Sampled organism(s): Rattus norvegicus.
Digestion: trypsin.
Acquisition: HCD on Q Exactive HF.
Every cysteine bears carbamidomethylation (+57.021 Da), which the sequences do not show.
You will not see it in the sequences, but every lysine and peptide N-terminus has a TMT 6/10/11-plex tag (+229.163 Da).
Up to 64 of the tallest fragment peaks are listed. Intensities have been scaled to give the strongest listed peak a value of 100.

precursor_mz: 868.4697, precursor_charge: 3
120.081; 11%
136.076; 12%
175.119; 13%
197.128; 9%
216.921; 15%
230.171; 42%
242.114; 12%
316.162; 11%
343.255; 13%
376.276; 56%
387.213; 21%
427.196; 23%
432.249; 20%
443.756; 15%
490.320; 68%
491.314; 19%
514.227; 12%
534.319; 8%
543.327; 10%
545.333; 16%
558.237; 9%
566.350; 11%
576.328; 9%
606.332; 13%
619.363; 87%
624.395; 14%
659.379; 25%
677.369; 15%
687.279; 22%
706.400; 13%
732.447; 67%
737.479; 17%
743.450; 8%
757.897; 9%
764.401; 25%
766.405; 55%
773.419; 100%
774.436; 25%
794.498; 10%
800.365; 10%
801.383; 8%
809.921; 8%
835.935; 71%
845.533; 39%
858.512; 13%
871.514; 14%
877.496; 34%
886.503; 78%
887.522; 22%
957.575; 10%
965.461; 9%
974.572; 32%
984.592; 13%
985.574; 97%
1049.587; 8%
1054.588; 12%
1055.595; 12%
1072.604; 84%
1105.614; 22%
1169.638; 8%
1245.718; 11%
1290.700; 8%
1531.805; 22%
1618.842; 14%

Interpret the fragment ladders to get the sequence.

The precursor ion at m/z 868.4697 carries charge 3+, so its neutral mass is 2602.387 Da.

The y series is read from the C-terminus and starts from water plus a proton (19.018):
y1 376.276: +357.258 = K(+229.16)
y2 490.320: +114.044 = N
y3 619.363: +129.043 = E
y4 732.447: +113.084 = L/I
y5 845.533: +113.086 = L/I
y6 974.572: +129.039 = E
y7 1105.614: +131.042 = M
y9 1290.700: +185.086 = a gap that may be A + N, or G + Q (this step gives no order)
y? 1531.805: +241.105 = an unassigned stretch
y? 1618.842: +87.037 = S
From the last y ion to the whole peptide (MH+): 984.55 = an unassigned stretch

b ladder as read from the N-terminus, with a proton (1.007) as the base:
b2 432.249: +431.242 = a gap that may be A + M, or D + S, or T + T, after taking off the terminal +229.16 (this step gives no order)
b3 545.333: +113.084 = L/I
b4 659.379: +114.046 = N
b5 773.419: +114.040 = N
b6 886.503: +113.084 = L/I
b7 985.574: +99.071 = V
b8 1072.604: +87.030 = S

Partial sequence: {431.242}LNNLVS{241.105}{185.086}MELLENK. L = Leu or Ile.

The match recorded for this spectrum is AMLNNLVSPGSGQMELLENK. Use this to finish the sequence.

Gap 431.242 -> (tmt)-AM (431.241)
Gap 241.105 -> PGS (241.106)
Gap 185.086 -> GQ (185.080)
Total: 2602.386 Da calculated, 2602.387 Da from the precursor.

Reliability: confident, 99%
Peak identities: b5 at 773.419, b7 at 985.574, y3 at 619.363, b8 at 1072.604, b6 at 886.503, y2 at 490.320, y4 at 732.447, y1 at 376.276, y12++ at 766.405, cleaved tag at 230.171, y5 at 845.533, y6 at 974.572, b4 at 659.379, int(PGSGQ) at 427.196, y7 at 1105.614, y12 at 1531.805, b2 at 432.249, b3 at 545.333, y13 at 1618.842, a6 at 858.512, b8-H2O isotope at 1055.595, b8-H2O at 1054.588, int(SPG) at 242.114, a7 at 957.575, int(PGSGQM) at 558.237, y12-NH3++ at 757.897, y13++ at 809.921, y9 at 1290.700
Looks chimeric with: SPPLIGSESAYEDFLSADDK (3+), giving y3 at 606.332, b4 at 624.395, y4 at 677.369, b5 at 737.479, y5 at 764.401, b6 at 794.498